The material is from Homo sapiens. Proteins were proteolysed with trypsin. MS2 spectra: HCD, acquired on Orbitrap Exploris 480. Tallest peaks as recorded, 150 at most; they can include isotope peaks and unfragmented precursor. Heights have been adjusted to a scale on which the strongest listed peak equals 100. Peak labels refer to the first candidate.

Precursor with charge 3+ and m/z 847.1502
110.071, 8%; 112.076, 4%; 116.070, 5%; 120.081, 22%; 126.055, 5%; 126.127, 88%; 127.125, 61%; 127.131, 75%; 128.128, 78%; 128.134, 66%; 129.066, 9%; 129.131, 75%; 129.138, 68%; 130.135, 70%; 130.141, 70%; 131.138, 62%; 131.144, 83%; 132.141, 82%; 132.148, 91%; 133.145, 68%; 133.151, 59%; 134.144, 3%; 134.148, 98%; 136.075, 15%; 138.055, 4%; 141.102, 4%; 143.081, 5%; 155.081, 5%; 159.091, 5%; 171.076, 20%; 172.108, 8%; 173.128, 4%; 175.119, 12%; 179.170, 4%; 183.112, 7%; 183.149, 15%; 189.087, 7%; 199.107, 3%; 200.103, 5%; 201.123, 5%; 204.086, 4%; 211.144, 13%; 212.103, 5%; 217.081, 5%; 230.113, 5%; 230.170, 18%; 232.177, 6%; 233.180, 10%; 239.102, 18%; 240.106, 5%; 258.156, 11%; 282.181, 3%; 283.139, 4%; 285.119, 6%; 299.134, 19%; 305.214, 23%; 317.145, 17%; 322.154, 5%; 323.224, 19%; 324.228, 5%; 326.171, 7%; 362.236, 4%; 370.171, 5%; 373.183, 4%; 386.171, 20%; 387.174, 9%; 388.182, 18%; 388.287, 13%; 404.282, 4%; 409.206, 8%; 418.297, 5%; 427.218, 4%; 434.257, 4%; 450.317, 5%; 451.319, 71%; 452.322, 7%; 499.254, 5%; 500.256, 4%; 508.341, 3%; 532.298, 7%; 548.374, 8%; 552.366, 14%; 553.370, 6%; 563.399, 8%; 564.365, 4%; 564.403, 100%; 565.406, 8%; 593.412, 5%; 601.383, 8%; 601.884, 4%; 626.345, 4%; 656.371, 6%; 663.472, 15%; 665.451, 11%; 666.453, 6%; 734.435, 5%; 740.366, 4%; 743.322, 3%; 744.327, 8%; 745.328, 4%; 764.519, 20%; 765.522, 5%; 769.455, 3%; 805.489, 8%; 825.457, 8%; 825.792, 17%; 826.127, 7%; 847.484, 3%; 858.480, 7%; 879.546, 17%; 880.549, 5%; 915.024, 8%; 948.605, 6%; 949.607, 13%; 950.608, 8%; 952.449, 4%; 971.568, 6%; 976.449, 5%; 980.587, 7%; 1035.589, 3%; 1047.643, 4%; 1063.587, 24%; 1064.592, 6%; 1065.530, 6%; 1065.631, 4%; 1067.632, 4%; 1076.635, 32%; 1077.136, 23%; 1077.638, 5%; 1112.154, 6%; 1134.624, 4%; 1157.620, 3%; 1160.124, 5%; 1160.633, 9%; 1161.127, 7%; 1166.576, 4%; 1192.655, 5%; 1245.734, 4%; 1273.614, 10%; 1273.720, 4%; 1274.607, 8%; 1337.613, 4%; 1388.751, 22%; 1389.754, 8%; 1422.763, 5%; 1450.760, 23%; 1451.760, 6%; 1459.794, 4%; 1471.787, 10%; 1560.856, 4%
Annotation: {"451.32": "y1", "564.40": "y2", "663.47": "y3", "764.52": "y4", "879.55": "y5", "858.48": "y13^2", "915.02": "y14^2", "971.57": "y15^2", "1076.64": "y17^2", "1112.15": "y18^2", "189.09": "b2", "317.15": "b3", "388.18": "b4", "980.59": "b9", "1450.76": "b14", "1067.63": "y17-H2O^2", "171.08": "b2-H2O", "299.13": "b3-H2O", "370.17": "b4-H2O", "1422.76": "a14", "282.18": "internal-APL", "324.23": "internal-PLI", "326.17": "internal-PLD", "427.22": "internal-PLDT", "593.41": "internal-PLIIR", "305.21": "tag ion", "126.13": "reporter ion", "127.13": "reporter ion", "127.13": "reporter ion", "128.13": "reporter ion", "128.13": "reporter ion", "129.13": "reporter ion", "129.14": "reporter ion", "130.14": "reporter ion", "130.14": "reporter ion", "131.14": "reporter ion", "131.14": "reporter ion", "132.14": "reporter ion", "132.15": "reporter ion", "133.15": "reporter ion", "133.15": "reporter ion", "134.14": "reporter ion", "134.15": "reporter ion", "452.32": "y1 isotope", "565.41": "y2 isotope", "765.52": "y4 isotope", "880.55": "y5 isotope", "1077.14": "y17^2 isotope", "1077.64": "y17^2 2nd isotope", "1451.76": "b14 isotope"}
Putative peptide: STQAPLIIRPDSGNPLDTVLK[+304.2071]
Match probability: 0.99
Other possibilities: nothing close
Modifications: a TMTpro tag on K21 | Formula: C106[13C]7H192N28[15N]2O35 | Precursor error: -2.1 ppm | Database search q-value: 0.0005 | From protein: Nicotinamide phosphoribosyltransferase (NAMPT, P43490) | Residues: 303-323 | Protein's organism: Homo sapiens | Precursor neutral mass: 2538.429 Da